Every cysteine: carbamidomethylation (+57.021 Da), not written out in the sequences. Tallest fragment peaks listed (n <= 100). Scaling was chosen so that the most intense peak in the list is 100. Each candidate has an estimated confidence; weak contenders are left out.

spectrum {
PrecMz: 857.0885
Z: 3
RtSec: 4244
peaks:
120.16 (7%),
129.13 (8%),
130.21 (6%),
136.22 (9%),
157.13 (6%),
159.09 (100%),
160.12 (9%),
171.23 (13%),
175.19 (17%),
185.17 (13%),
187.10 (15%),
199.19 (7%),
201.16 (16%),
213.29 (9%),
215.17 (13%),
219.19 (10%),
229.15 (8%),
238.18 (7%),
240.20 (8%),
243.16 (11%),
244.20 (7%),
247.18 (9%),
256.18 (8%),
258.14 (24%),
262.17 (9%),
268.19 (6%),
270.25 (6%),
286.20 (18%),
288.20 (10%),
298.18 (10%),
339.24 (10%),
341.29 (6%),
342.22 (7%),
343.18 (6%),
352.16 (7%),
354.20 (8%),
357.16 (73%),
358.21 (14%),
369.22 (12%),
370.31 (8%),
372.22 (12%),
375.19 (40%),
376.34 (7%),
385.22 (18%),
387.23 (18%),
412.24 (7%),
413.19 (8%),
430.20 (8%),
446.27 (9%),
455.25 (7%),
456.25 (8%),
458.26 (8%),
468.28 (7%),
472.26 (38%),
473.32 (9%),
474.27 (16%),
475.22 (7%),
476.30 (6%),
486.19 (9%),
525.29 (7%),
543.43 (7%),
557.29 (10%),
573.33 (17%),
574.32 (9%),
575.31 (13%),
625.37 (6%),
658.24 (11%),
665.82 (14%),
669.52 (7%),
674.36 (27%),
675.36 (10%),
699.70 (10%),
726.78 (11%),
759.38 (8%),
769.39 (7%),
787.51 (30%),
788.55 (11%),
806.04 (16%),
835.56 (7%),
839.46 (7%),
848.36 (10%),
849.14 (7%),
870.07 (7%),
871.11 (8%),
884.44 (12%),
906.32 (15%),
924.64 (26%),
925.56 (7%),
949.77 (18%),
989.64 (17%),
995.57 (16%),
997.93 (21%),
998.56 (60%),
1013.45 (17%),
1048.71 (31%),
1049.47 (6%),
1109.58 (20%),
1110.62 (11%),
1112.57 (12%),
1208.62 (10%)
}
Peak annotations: 175.19 -> y1, 262.17 -> y2, 472.26 -> y4, 573.33 -> y5, 674.36 -> y6, 787.51 -> y7, 924.64 -> y8, 995.57 -> y9, 1109.58 -> y10, 1208.62 -> y11, 669.52 -> y12^2, 806.04 -> y15^2, 949.77 -> y18^2, 997.93 -> y19^2, 1048.71 -> y20^2, 699.70 -> y20^3, 474.27 -> b4, 575.31 -> b5, 759.38 -> b7, 157.13 -> y1-H2O, 455.25 -> y4-NH3, 769.39 -> y7-H2O, 357.16 -> b3-H2O, 456.25 -> b4-H2O, 557.29 -> b5-H2O, 446.27 -> a4, 375.19 -> y3 or b3, 159.09 -> immonium W, 473.32 -> y4 isotope, 675.36 -> y6 isotope, 788.55 -> y7 isotope, 925.56 -> y8 isotope, 1110.62 -> y10 isotope
Candidate: STWVTPSAESADEVNAHLTTPLSR
Match probability: 70%
Competing matches: STWVTPSAESADEVNAHLTTLPSR (30%)
Two adjacent residues could be the other way round.

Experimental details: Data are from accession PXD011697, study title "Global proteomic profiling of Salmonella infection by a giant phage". Sample conditions: organism: Salmonella enterica serovar Typhimurium; material: cells; medium: M9CA medium with glucose. Digested with trypsin. Acquisition was done on Orbitrap Fusion Lumos. Fragment m/z values are accurate only to about 0.5.